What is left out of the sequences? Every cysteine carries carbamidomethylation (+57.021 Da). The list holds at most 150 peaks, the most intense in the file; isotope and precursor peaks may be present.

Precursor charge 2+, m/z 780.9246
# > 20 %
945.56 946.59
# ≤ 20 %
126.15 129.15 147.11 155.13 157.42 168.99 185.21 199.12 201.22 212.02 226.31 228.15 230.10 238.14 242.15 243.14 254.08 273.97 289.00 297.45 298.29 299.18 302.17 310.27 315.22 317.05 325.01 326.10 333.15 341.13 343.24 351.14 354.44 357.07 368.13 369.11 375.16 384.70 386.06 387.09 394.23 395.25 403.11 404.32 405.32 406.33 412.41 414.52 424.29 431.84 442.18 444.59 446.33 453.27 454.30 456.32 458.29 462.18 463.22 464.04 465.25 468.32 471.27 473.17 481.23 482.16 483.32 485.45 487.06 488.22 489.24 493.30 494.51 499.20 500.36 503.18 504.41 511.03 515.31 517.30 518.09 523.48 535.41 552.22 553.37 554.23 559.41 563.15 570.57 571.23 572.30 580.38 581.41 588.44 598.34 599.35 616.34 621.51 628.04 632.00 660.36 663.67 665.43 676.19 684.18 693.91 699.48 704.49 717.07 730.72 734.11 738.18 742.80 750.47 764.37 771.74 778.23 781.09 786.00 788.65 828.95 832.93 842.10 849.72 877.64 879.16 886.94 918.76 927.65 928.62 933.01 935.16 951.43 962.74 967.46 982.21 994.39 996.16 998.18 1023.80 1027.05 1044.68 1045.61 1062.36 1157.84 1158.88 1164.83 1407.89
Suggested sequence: SSTGALVPMGTLASIR
Conf.: highly likely
Not ruled out: none found
Modified residues: none | Molecular formula: C66H117N19O22S | Precursor error: +0.3 ppm | Explained intensity: 47% | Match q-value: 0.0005 | Residues whose order the peaks leave open: S1-A5, P8-A13, S14-R16
Fragment assignments: 375.16 y3, 945.56 y9, 1044.68 y10, 1157.84 y11, 404.32 b5, 517.30 b6, 616.34 b7, 927.65 y9-H2O, 928.62 y9-NH3, 315.22 b4-H2O, 386.06 b5-H2O, 499.20 b6-H2O, 598.34 b7-H2O, 147.11 a2, 489.24 a6, 588.44 a7, 387.09 b5-H2O+i, 500.36 b6-H2O+i, 599.35 b7-H2O+i, 946.59 y9+i, 1045.61 y10+i, 1158.88 y11+i

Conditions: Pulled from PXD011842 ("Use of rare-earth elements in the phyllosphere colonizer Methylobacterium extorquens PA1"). The sample originates from Methylorubrum extorquens PA1. Experimental condition: strain: PA1; material: bacterial cells. The digestion used trypsin. Spectra were recorded on Orbitrap Fusion using HCD fragmentation. Fragment m/z values are accurate only to about 0.5.